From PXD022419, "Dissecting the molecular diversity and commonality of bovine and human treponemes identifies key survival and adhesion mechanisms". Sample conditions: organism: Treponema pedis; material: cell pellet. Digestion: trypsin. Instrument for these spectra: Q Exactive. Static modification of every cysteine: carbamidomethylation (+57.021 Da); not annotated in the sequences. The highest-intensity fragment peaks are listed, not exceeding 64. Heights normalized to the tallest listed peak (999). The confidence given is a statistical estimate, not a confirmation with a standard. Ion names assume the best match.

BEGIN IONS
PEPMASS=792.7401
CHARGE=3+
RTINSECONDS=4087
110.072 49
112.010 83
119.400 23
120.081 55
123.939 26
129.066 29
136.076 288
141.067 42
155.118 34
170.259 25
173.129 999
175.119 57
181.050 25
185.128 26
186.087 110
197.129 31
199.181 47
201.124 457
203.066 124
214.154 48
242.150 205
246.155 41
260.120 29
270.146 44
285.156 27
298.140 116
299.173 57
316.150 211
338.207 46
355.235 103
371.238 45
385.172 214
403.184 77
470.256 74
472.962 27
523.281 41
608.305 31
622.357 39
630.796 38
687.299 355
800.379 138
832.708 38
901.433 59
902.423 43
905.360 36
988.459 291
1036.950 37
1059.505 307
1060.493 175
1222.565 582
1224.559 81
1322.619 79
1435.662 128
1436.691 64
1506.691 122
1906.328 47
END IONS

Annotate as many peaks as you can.
175.119 is y1 +R, 246.155 is y2 +A, 470.256 is y4 +SH, 687.299 is y6 +GC, 800.379 is y7 +I, 901.433 is y8 +T, 988.459 is y9 +S, 1059.505 is y10 +A, 1222.565 is y11 +Y, 1435.662 is y13 +NV, 1506.691 is y14 +A, 201.124 is b2 +SL, 316.150 is b3 +D, 403.184 is b4 +S, 298.140 is b3-H2O, 385.172 is b4-H2O, 173.129 is a2, 185.128 is internal-LA, 186.087 is internal-AN, 203.066 is internal-DS, 214.154 is internal-IQ-CO, 242.150 is internal-IQ, 285.156 is internal-ANV, 299.173 is internal-LAN, 355.235 is internal-IQL, 110.072 is H immonium, 136.076 is Y immonium

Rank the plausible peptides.
SLDSIQLLANVYASTIGCSHAR (confidence 99%)